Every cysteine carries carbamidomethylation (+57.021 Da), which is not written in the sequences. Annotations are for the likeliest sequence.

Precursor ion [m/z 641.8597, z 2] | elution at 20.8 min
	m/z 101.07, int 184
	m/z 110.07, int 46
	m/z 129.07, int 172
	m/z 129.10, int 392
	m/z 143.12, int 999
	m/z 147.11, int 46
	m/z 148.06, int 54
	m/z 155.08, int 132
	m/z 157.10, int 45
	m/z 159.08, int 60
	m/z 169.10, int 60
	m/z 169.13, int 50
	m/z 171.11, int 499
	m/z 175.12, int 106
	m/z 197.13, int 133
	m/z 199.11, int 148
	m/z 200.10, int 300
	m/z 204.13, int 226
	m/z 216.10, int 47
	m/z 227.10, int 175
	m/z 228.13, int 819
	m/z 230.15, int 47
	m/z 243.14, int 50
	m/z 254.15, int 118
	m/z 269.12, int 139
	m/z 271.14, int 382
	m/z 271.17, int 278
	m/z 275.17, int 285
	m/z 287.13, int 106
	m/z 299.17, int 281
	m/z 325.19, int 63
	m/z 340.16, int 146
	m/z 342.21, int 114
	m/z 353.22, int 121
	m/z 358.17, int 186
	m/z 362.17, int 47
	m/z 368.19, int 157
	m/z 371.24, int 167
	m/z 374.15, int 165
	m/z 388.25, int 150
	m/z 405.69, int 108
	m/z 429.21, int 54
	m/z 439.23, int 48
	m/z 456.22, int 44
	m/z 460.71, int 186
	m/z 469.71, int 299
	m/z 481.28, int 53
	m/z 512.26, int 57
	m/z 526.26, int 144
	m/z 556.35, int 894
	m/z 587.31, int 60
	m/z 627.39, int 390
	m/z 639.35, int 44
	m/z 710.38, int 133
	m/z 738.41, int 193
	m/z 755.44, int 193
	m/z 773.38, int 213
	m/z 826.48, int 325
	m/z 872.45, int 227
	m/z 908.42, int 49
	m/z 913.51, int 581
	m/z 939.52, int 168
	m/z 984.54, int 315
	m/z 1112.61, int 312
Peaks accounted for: [(101.07, "Imm-Q"), (129.07, "internal GA"), (129.10, "y1-H2O"), (143.12, "a2"), (147.11, "y1"), (157.10, "internal VG"), (159.08, "internal AS"), (169.10, "internal AP"), (171.11, "b2"), (200.10, "internal AQ"), (204.13, "y2"), (228.13, "b3"), (269.12, "internal SAQ-H2O"), (271.14, "internal AQA"), (275.17, "y3"), (287.13, "internal SAQ"), (299.17, "b4"), (353.22, "internal APAL"), (358.17, "internal ASAQ"), (368.19, "internal AQAP"), (388.25, "y4"), (439.23, "b6-H2O"), (556.35, "y6"), (627.39, "y7"), (738.41, "y8-NH3"), (755.44, "y8"), (826.48, "y9"), (913.51, "y10"), (984.54, "y11"), (1112.61, "y13")]
Assignment: AVGAASAQAPALAGK
Posterior probability: 0.99
Mods: none | Monoisotopic mass: 1281.7041 Da | Explained intensity: 69% | Taxon: Caulobacter vibrioides | Precursor neutral mass: 1281.705 Da | Stretches of unproven order: A1-V2, P10-A11

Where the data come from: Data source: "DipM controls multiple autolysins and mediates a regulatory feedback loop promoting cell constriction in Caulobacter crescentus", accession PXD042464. The sample was sourced from Caulobacter vibrioides. Conditions of this sample: strain: NA1000 derivative; material: cells; extract: anti-FLAG co-immunoprecipitation after formaldehyde crosslinking. The proteins had been digested by trypsin. Instrument = Q Exactive Plus; fragmentation = HCD.